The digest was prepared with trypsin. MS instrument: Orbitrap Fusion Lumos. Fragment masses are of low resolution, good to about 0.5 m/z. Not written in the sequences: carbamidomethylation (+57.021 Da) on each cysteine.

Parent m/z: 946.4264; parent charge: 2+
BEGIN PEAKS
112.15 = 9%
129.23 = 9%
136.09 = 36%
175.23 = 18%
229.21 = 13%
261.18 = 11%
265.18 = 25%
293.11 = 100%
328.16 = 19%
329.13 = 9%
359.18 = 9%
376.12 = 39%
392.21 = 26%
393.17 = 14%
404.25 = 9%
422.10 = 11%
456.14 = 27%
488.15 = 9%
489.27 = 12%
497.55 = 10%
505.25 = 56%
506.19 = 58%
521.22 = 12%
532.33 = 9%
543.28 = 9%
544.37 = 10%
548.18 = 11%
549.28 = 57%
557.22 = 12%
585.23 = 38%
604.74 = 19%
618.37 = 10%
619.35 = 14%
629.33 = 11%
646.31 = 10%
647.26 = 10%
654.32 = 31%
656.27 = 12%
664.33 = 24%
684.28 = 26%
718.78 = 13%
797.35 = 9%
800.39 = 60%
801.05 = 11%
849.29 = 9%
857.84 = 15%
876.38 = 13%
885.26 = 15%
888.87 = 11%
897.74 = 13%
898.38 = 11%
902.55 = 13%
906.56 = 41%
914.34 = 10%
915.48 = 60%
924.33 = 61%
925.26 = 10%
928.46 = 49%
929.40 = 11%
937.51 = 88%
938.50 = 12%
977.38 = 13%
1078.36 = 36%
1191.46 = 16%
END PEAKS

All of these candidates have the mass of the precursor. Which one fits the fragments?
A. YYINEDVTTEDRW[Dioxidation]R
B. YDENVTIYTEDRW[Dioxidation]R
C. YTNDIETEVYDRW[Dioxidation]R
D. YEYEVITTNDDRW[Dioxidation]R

Candidate D.

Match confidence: 0.90
Assigned peaks:
ion	m/z
b2	293.11
prec-H2O^2	937.51
y12^2	800.39
y3	549.28
y2-NH3	376.12
b4	585.23
y10^2	654.32
b3	456.14
b5	684.28
a2	265.18
y4	664.33
y9^2	604.74
y1	175.23
y2	393.17
y6-NH3	876.38
y11^2	718.78
y7-NH3	977.38
a5	656.27
a4	557.22
b7	898.38
y4-H2O	646.31
b6	797.35